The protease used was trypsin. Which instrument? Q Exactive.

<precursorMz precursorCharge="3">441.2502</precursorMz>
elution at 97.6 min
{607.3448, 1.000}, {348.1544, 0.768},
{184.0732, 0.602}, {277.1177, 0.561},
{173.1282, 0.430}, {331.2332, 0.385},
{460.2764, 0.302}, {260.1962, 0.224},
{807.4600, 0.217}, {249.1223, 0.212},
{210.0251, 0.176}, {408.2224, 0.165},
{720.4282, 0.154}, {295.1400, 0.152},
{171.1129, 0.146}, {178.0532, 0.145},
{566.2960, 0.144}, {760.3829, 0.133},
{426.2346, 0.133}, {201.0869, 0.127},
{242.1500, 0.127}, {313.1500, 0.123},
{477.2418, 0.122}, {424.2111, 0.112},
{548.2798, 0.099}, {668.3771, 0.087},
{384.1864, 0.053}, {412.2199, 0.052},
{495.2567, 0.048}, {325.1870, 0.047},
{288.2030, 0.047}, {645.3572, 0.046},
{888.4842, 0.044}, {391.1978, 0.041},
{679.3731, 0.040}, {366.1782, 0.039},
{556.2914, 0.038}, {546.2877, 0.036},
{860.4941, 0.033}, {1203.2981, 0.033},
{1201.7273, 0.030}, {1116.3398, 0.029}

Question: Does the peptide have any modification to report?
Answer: The answer is no.

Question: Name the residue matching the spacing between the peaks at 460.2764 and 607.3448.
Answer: Between the peaks lies a gap of 147.0684, matching phenylalanine (F), for which the residue mass is 147.0684.

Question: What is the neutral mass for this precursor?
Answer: Multiplying (m/z − 1.00728) by 3 gives a neutral mass of 1320.729 Da.

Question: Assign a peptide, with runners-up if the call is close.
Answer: LGATTASIFEALK 0.99

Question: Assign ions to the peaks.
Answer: 171.1129 is b2, 242.1500 is b3, 260.1962 is y2, 325.1870 is b4-H2O, 331.2332 is y3, 348.1544 is int FEA, 426.2346 is b5-H2O, 460.2764 is y4, 607.3448 is y5, 720.4282 is y6, 807.4600 is y7, 860.4941 is y8-H2O

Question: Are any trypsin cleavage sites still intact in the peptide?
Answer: The peptide contains none.

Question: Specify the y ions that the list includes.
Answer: y2, y3, y4, y5, y6 and y7.

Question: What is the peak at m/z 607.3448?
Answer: Ion y5 is the peak at m/z 607.3448: the last 5 residues (FEALK), charge 1+.

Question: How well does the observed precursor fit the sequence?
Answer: The calculated value is m/z 441.2502, and the resulting error is -0.1 ppm.